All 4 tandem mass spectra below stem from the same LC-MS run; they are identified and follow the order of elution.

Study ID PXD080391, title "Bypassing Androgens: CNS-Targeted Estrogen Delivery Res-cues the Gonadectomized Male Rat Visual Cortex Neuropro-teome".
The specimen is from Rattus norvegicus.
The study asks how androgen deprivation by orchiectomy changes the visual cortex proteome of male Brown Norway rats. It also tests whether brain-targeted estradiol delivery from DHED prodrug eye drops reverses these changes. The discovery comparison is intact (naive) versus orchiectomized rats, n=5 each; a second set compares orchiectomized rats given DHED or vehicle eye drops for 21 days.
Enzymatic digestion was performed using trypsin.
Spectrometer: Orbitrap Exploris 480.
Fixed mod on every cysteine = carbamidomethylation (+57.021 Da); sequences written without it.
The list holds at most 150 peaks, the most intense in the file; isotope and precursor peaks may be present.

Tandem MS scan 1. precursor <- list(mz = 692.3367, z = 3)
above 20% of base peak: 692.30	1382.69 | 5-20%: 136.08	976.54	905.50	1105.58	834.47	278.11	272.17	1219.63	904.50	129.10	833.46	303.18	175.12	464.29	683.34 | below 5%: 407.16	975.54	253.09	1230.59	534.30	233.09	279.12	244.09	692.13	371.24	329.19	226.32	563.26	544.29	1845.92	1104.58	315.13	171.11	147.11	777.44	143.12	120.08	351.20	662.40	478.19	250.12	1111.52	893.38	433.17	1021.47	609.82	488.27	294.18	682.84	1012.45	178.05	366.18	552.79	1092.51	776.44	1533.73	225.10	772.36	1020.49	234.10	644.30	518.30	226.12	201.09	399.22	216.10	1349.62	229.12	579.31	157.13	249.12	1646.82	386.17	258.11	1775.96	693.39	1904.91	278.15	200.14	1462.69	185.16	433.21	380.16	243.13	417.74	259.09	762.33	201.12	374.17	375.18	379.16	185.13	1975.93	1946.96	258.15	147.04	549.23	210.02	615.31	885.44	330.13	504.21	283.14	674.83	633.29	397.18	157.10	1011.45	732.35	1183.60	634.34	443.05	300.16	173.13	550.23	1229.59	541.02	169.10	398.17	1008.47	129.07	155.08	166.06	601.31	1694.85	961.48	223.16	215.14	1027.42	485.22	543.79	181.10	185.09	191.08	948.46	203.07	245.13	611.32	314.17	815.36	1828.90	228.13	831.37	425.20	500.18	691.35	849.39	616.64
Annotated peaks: 303.18 -> y2; 175.12 -> y1; 171.11 -> b2; 143.12 -> a2; 893.38 -> y7; 1021.47 -> y8; 1092.51 -> y9; 1533.73 -> y13; 1349.62 -> y11; 1646.82 -> y14; 1904.91 -> y16; 1462.69 -> y12; 762.33 -> y6; 1975.93 -> y17; 633.29 -> y5; 300.16 -> b3
Possible peptides:
1) VAEELALEQAKMESENQR (confidence 90%)
Monoisotopic mass: 2074.0001 Da
Bonds covered: 14 of 17

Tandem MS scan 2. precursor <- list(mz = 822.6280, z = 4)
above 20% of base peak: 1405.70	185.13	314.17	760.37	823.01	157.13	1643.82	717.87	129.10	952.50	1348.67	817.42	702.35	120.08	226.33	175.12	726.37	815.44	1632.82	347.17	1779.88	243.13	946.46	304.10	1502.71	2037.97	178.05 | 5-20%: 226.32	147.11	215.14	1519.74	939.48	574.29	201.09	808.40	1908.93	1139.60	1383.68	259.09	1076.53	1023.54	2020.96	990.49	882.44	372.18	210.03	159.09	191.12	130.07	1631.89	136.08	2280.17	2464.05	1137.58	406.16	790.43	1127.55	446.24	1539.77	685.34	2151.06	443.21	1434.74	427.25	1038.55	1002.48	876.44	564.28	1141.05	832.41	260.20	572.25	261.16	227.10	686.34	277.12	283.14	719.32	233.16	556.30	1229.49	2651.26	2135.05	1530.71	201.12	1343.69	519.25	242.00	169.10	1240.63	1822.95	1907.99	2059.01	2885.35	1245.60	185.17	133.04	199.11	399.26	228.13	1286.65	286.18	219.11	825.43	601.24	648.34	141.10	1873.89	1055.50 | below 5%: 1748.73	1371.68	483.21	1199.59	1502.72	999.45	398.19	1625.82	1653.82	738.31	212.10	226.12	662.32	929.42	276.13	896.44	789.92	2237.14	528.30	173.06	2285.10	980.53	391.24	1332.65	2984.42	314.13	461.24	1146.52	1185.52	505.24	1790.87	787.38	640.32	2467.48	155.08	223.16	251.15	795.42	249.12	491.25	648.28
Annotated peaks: 129.10 -> y1-H2O; 120.08 -> immonium F; 304.10 -> b3; 147.11 -> y1; 990.49 -> y8; 136.08 -> immonium Y; 1127.55 -> y9; 1539.77 -> y13; 564.28 -> y9²⁺; 260.20 -> y2; 1229.49 -> b11; 2651.26 -> y22; 1240.63 -> y10; 2059.01 -> y17; 2885.35 -> y24; 648.34 -> y5; 1748.73 -> b15; 1371.68 -> y11; 1653.82 -> y14; 173.06 -> b2; 2285.10 -> y19; 391.24 -> y3; 2984.42 -> y25
Possible peptides:
1) DGMVSFHDNPEKYNNPAMLHNIDQEMLK (confidence 90%)
Monoisotopic mass: 3286.4846 Da
Bonds covered: 16 of 27
Probable co-eluting peptide: AAGTGFTVNVPWNGPR, 2+, precursor 822.41. Ions: 175.12 -> y1; 505.24 -> b6; 726.37 -> y6; 825.43 -> y7; 939.48 -> y8; 1038.55 -> y9; 1139.60 -> y10; 1343.69 -> y12

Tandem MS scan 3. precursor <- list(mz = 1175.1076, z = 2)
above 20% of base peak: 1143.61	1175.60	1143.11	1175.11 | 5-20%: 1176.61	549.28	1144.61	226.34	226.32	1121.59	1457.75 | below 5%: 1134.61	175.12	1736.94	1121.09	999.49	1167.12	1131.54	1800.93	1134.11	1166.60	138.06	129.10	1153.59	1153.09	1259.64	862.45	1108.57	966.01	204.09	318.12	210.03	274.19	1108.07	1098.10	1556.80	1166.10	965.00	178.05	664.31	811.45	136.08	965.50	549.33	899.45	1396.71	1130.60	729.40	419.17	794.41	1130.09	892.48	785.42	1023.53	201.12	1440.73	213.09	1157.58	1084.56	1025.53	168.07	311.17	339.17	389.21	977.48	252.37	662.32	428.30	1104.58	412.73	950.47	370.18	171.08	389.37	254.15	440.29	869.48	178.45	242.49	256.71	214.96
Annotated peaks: 1143.61 -> precursor-CH4SO²⁺ iso1; 1175.60 -> precursor²⁺ iso1; 1143.11 -> precursor-CH4SO²⁺; 1175.11 -> precursor²⁺; 549.28 -> y4; 1457.75 -> y13; 175.12 -> y1; 1736.94 -> b17-CH4SO; 1800.93 -> b17; 1166.60 -> precursor-NH3²⁺; 1259.64 -> y11; 862.45 -> y7; 966.01 -> y17²⁺; 318.12 -> y2-NH3; 1556.80 -> y14; 1166.10 -> precursor-H2O²⁺; 664.31 -> y5; 729.40 -> b7-CH4SO; 419.17 -> y3-NH3; 892.48 -> b8; 785.42 -> b15-NH3²⁺; 1440.73 -> y13-NH3; 254.15 -> b3-H2O
Possible peptides:
1) LTGM[+15.9949]AFRVPTPNVSVVDLTCR (confidence 90%)
Monoisotopic mass: 2348.1981 Da
Bonds covered: 8 of 20

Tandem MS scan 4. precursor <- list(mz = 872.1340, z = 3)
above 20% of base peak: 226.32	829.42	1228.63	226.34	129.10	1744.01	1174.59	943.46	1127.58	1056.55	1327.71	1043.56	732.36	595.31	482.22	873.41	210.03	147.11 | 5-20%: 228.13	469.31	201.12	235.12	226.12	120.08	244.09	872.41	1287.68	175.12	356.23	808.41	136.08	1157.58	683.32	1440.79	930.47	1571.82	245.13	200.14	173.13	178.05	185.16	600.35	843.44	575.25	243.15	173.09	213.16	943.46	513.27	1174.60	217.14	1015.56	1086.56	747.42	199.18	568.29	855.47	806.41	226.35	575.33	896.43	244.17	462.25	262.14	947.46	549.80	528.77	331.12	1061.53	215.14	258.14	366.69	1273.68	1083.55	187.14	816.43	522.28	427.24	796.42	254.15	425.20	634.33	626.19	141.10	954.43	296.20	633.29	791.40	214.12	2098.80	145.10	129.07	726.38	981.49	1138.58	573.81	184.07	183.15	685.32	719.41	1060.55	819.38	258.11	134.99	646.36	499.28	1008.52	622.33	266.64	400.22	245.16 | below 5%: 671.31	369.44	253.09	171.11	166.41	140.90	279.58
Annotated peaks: 829.42 -> y7; 1228.63 -> y11; 129.10 -> y1-H2O; 1174.59 -> b10; 943.46 -> y8; 1127.58 -> y10; 1056.55 -> y9; 1327.71 -> y12; 1043.56 -> b9; 732.36 -> y6; 595.31 -> y5; 482.22 -> y4; 147.11 -> y1; 228.13 -> b2; 469.31 -> b4; 201.12 -> internal SL; 235.12 -> internal PH; 244.09 -> internal NE; 1287.68 -> b11; 356.23 -> b3; 136.08 -> immonium Y; 683.32 -> internal PHIGYD; 1440.79 -> y13; 930.47 -> b8; 1571.82 -> y14; 245.13 -> internal LM; 200.14 -> a2; 173.13 -> internal SL-CO; 185.16 -> internal LV-CO; 600.35 -> b5; 843.44 -> b7; 243.15 -> internal NK; 173.09 -> internal TA; 213.16 -> internal LV; 513.27 -> b9-H2O²⁺; 217.14 -> internal LM-CO; 1015.56 -> a9; 462.25 -> internal LNPH; 262.14 -> y2; 528.77 -> y9²⁺; 331.12 -> internal NES; 366.69 -> y6²⁺; 522.28 -> b9²⁺; 796.42 -> y21³⁺; 425.20 -> y3; 145.10 -> internal TA-CO; 400.22 -> internal TALN; 171.11 -> internal IG
Possible peptides:
1) INKLMNESLMLVTALNPHIGYDK (confidence 90%)
Monoisotopic mass: 2613.3659 Da
Bonds covered: 20 of 22